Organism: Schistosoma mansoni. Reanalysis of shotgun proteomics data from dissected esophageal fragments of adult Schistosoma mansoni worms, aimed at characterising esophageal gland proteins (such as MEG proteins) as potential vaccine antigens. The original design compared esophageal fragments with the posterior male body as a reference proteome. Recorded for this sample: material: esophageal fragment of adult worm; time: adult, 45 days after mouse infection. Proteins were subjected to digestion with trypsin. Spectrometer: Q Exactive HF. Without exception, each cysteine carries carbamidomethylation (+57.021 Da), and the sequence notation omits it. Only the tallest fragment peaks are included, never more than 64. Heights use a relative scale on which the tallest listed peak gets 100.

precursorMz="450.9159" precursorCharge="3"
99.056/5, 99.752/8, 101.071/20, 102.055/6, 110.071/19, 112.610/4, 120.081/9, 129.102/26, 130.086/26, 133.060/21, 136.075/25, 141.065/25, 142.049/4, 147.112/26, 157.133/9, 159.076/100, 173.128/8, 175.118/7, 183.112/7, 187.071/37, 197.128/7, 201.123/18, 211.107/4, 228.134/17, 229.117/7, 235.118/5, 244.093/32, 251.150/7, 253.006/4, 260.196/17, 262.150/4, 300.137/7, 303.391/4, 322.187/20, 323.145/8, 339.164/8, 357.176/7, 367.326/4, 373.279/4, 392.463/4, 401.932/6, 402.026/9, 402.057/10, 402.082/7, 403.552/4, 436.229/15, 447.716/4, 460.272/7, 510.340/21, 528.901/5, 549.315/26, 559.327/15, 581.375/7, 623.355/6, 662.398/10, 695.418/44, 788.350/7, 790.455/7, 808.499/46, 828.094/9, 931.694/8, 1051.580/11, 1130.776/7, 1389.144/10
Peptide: DALDQLNAHLLK (0.99)
Modifications: none
Formula: C59H99N17O19
Matched intensity: 61%
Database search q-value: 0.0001
Residues the ladder does not order: D1-A2, D4-Q5
Annotation: y1 +K = 147.112, y2 +L = 260.196, y3 +L = 373.279, y4 +H = 510.340, y5 +A = 581.375, y6 +N = 695.418, y7 +L = 808.499, y9 +DQ = 1051.580, b2 +DA = 187.071, y1-H2O = 129.102, y1-NH3 = 130.086, y8-NH3²⁺ = 460.272, a2 = 159.076, LD-CO internal = 201.123, LN internal = 228.134, LD internal = 229.117, DQ internal = 244.093, HL internal = 251.150, AHL internal = 322.187, NAH internal = 323.145, LDQ internal = 357.176, LNAH internal = 436.229, imm. Q = 101.071, imm. H = 110.071